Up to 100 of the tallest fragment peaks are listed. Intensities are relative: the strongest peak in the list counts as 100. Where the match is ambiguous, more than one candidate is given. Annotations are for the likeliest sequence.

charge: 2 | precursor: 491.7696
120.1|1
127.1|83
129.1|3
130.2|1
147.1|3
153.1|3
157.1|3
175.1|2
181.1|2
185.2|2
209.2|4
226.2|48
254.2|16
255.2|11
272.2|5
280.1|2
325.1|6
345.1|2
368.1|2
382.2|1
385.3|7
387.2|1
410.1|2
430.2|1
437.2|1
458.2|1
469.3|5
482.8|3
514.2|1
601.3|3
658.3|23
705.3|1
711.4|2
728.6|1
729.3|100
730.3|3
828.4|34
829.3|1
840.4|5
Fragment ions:
* 175.1 = y1
* 345.1 = y3
* 658.3 = y6
* 226.2 = b2
* 325.1 = b3
* 157.1 = y1-H2O
* 482.8 = precursor-H2O++
Suggested sequence: [Gln->pyro-Glu]-QNVEALVAR
Conf.: high
Other possibilities: none
Formula: C42H71N13O14
Precursor error: +0.3 ppm
Intensity explained: 22%
Order not fixed by the main ion series: Q1-N2, E4-L6, V7-A8

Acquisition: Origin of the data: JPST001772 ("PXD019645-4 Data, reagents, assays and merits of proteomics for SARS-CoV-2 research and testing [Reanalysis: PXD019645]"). The protein sample was treated with trypsin for digestion. Analysis was carried out on Orbitrap Fusion Lumos. Fragments were measured at unit resolution, so match them within 0.5 m/z.